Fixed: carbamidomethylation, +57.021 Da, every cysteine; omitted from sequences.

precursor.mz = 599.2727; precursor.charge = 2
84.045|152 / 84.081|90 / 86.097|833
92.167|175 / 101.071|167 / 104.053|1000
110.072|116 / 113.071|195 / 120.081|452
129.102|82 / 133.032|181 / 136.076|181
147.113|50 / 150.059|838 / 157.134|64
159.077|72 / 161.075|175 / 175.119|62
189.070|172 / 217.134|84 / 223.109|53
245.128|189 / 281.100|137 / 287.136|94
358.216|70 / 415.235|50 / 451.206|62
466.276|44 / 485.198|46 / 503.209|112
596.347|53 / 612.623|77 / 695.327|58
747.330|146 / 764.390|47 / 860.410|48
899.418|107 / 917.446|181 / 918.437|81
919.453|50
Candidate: TGQTDPFLGMM
Est. probability: 0.99
Lower-ranked matches: none in contention
PTMs: none | Theoretical neutral mass: 1196.5206 Da | Intensity explained: 77% | Cleavages seen: 7 of 10 | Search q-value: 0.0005 | Protein match: NAD-dependent protein deacetylase sirtuin-2 (Sirt2, Q8VDQ8) | Neutral mass: 1196.531 Da | Order not fixed by the main ion series: T1-G2, T4-D5, P6-F7
Peak annotations: 104.05 is Imm-M, 150.06 is y1, 86.10 is Imm-L/I, 120.08 is Imm-F, 245.13 is PF internal, 917.45 is b9, 161.08 is GM-28 internal, 189.07 is GM internal, 101.07 is Imm-Q, 84.05 is Imm-Q-17, 747.33 is b7, 281.10 is y2, 503.21 is b5, 899.42 is b9-18, 287.14 is b3, 217.13 is PF-28 internal, 159.08 is b2, 358.22 is PFL internal, 451.21 is y4, 695.33 is y6, 415.24 is PFLG internal, 860.41 is b8, 485.20 is b5-18

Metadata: The sample originates from Mus musculus. The sample: material: brain tryptic digest; dose: 100 ng peptide injected. Proteins were digested with trypsin. The mass spectrometer used was Q Exactive, with HCD as the fragmentation method.